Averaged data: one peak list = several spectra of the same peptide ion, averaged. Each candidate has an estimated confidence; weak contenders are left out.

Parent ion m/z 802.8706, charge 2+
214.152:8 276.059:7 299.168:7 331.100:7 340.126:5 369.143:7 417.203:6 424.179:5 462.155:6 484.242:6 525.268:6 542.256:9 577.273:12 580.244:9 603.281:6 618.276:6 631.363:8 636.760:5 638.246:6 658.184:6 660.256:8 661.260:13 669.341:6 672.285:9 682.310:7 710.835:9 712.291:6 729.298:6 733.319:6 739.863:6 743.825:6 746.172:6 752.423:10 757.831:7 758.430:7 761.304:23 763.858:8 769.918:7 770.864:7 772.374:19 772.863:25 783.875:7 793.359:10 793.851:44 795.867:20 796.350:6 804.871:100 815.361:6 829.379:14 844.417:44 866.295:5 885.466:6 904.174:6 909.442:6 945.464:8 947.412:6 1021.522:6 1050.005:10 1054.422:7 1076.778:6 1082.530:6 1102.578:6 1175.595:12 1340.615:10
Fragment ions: y4 (577.273); y7 (844.417); y8 (945.464); y9 (1082.530); y11 (1340.615); b5 (660.256); b6 (761.304); b11(2+) (672.285); y12-17(2+) (743.825); a6 (733.319); p-18(2+) (793.851)
Best match: TYEEHTPAVEWSR
Probability: 99%
PTMs: none | Calculated mass: 1603.7267 Da | Bond coverage: 6 of 12

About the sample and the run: The origin of the sample is Zea mays. These are CID spectra.